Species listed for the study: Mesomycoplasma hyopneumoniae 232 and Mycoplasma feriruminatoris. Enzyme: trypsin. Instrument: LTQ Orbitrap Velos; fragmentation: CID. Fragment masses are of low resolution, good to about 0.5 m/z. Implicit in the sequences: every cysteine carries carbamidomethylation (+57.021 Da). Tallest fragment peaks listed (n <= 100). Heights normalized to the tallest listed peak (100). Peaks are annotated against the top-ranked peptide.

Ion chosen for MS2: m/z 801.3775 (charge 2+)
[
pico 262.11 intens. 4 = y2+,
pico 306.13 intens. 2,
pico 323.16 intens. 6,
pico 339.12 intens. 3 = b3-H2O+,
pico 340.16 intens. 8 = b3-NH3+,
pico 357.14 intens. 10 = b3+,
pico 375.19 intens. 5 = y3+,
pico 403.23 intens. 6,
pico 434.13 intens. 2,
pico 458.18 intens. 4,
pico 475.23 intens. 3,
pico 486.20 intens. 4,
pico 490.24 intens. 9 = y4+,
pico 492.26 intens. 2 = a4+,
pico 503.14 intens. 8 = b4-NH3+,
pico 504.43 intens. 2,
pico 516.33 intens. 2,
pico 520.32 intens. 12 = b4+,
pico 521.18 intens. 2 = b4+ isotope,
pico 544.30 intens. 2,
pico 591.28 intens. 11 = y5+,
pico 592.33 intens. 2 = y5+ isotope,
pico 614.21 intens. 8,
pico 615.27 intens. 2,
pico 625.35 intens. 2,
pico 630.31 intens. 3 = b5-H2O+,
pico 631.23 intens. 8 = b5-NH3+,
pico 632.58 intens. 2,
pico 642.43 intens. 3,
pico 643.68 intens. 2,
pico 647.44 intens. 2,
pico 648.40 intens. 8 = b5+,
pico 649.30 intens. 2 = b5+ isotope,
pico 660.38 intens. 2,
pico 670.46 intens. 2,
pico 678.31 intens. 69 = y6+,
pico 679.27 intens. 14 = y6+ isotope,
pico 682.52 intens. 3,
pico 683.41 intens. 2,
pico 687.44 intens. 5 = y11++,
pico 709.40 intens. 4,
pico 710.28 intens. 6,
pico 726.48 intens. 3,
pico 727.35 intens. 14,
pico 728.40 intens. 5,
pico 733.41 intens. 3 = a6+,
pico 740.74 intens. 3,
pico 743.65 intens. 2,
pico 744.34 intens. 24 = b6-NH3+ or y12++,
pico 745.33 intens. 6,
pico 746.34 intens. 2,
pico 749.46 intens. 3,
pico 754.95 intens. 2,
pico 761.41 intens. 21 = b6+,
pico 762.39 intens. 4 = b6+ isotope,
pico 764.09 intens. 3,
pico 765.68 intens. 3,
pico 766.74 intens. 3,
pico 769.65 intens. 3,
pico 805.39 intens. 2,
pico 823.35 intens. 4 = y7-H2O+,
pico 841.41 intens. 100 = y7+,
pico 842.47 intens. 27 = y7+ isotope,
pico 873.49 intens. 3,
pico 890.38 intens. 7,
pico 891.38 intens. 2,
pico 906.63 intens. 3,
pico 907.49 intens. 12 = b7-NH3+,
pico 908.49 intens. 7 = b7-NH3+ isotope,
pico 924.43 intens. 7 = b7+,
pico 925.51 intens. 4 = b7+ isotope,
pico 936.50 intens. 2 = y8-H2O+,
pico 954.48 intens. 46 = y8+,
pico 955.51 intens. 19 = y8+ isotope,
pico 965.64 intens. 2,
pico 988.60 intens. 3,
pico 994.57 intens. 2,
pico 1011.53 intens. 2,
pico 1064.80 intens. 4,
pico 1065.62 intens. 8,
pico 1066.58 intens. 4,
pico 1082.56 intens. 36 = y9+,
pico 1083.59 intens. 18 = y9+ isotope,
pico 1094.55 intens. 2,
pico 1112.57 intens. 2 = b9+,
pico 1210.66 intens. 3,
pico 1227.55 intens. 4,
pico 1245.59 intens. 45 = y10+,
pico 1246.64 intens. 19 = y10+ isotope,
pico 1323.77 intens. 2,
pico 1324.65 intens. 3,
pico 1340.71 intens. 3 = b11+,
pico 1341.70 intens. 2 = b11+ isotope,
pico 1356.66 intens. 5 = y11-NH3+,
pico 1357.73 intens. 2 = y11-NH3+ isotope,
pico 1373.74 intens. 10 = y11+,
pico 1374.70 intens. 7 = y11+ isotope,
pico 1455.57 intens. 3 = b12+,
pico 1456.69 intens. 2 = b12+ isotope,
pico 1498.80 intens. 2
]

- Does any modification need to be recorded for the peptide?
  None.

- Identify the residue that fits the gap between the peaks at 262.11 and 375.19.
  They sit 113.08 apart, and that matches leucine or isoleucine (L/I) (residue mass 113.08).

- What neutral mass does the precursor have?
  Using (m/z − 1.00728) × 2, the mass is 1600.740 Da.

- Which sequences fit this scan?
  NNQYQIYSTDIDK [0.99]